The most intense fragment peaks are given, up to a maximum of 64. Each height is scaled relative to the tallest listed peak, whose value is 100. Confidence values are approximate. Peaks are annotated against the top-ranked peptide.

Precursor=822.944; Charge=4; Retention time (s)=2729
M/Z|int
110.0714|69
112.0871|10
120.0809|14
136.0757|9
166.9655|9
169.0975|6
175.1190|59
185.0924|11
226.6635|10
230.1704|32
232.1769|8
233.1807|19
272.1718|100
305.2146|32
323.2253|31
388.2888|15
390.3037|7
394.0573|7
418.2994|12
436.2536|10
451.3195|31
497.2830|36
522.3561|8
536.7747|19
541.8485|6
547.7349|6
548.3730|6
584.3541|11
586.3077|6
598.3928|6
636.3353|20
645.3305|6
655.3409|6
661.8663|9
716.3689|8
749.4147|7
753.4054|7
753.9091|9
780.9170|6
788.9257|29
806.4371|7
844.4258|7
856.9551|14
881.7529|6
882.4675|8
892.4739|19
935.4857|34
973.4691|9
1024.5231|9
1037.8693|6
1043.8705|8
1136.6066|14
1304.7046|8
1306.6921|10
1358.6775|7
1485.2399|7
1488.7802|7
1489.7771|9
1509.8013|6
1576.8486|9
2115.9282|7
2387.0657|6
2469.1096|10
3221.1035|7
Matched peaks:
y1	175.12
y2	272.17
y14^2	753.41
y15	1576.85
y15^2	788.93
b1	418.30
b5^2	584.35
b10^2	856.96
b11^2	892.47
y10-17	1136.61
y12-17	1304.70
y14-17	1488.78
b8-17	1509.80
b14-17^2	1024.52
a1	390.30
immonium R-17	112.09
cleaved tag	305.21
y14^2 iso1	753.91
y14-17 iso1	1489.78
Ranked matches:
* [TMTpro]-IGEK[TMTpro]METEADAPSPAPSLGERLEPR, 0.90
Chemical formula: C129[13C]14H236N34[15N]4O47S
Theoretical neutral mass: 3287.7317 Da
Bonds covered: 6 of 24
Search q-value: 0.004

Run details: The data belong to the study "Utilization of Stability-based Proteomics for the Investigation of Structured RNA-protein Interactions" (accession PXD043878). Organism of origin: Homo sapiens. The digest was prepared with trypsin. Spectra were acquired by HCD fragmentation; the instrument was Orbitrap Exploris 480.